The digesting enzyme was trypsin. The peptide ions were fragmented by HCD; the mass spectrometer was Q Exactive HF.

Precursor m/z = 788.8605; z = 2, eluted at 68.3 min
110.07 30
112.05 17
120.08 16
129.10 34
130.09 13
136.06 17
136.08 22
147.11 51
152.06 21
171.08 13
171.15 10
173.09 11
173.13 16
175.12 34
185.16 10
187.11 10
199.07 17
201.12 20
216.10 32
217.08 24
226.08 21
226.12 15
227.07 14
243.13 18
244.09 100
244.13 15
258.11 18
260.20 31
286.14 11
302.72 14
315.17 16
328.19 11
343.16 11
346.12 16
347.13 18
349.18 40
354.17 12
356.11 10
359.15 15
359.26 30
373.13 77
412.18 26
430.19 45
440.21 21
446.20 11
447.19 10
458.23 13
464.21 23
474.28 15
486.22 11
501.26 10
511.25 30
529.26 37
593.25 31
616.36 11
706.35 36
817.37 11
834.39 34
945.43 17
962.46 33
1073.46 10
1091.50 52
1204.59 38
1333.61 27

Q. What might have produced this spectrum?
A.
#1 NEELEQQIEDSSR - 99%

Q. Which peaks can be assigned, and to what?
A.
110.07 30 ?
112.05 17 ?
120.08 16 ?
129.10 34 ?
130.09 13 ?
136.06 17 ?
136.08 22 ?
147.11 51 ?
152.06 21 ?
171.08 13 ?
171.15 10 ?
173.09 11 ?
173.13 16 ?
175.12 34 y1
185.16 10 ?
187.11 10 ?
199.07 17 ?
201.12 20 ?
216.10 32 a2
217.08 24 ?
226.08 21 b2-H2O
226.12 15 ?
227.07 14 b2-NH3
243.13 18 int EL
244.09 100 b2
244.13 15 ?
258.11 18 int EQ
260.20 31 ?
286.14 11 ?
302.72 14 ?
315.17 16 ?
328.19 11 ?
343.16 11 ?
346.12 16 ?
347.13 18 ?
349.18 40 y3
354.17 12 ?
356.11 10 b3-NH3
359.15 15 ?
359.26 30 ?
373.13 77 b3
412.18 26 ?
430.19 45 ?
440.21 21 ?
446.20 11 y4-H2O
447.19 10 ?
458.23 13 a4
464.21 23 y4
474.28 15 ?
486.22 11 b4
501.26 10 ?
511.25 30 ?
529.26 37 ?
593.25 31 y5
616.36 11 ?
706.35 36 y6
817.37 11 y7-NH3
834.39 34 y7
945.43 17 y8-NH3
962.46 33 y8
1073.46 10 ?
1091.50 52 y9
1204.59 38 y10
1333.61 27 y11